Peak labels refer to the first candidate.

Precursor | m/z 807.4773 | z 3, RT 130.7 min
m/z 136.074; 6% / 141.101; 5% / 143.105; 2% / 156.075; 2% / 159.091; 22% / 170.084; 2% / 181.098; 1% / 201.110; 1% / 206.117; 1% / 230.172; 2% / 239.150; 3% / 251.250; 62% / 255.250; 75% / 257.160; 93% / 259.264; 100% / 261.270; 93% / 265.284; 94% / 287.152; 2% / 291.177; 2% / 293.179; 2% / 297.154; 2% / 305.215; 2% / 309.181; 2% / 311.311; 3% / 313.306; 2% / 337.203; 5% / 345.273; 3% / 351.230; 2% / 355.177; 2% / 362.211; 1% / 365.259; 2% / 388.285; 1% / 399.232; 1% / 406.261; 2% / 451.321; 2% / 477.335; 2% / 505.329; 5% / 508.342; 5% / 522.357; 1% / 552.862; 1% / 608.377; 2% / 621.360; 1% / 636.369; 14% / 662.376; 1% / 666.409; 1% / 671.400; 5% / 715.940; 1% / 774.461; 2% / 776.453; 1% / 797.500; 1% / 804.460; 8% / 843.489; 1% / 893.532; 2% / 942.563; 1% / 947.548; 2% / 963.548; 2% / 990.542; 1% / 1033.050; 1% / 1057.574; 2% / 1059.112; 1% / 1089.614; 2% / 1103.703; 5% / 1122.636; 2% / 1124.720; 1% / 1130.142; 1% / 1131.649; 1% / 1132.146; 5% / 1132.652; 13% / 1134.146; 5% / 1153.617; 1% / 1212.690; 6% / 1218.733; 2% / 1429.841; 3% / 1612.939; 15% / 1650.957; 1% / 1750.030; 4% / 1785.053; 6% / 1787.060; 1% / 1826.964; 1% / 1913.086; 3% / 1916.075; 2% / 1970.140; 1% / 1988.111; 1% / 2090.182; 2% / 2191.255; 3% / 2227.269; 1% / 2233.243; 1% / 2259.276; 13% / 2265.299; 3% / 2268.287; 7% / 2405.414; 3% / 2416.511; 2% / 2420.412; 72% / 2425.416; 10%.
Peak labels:
  451.321 y1 +K(tmtpro)
  508.342 y2 +G
  671.400 y3 +Y
  1103.703 y4 +K(tmtpro)
  1218.733 y5 +D
  666.409 y6^2 +I
  715.940 y7^2 +V
  1785.053 y10 +PAW
  1916.075 y11 +M
  406.261 b1 +(tmtpro)-T
  505.329 b2 +V
  636.369 b3 +M
  804.460 b5 +PA
  990.542 b6 +W
  1089.614 b7 +V
  1750.030 b10 +IDK(tmtpro)
  1913.086 b11 +Y
  477.335 a2
  608.377 a3
  2420.412 prec
  136.074 imm. Y
  159.091 imm. W
  305.215 intact tag
Top candidate: (tmtpro)-TVMPAWVIDK(tmtpro)YGK(tmtpro)
Confidence: highly likely
Modifications: a TMTpro tag on the N-terminus, a TMTpro tag on K10 and a TMTpro tag on K13; Chemical formula: C95[13C]21H185N19[15N]6O27S; Calculated mass: 2419.4119 Da; Mass error: -0.8 ppm; Explained intensity: 20%; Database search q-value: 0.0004; Neutral mass: 2419.410 Da

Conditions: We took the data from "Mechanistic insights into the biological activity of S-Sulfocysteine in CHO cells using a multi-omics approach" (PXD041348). The sample under study is from Cricetulus griseus. Protease used: trypsin. Instrument of acquisition: timsTOF Pro.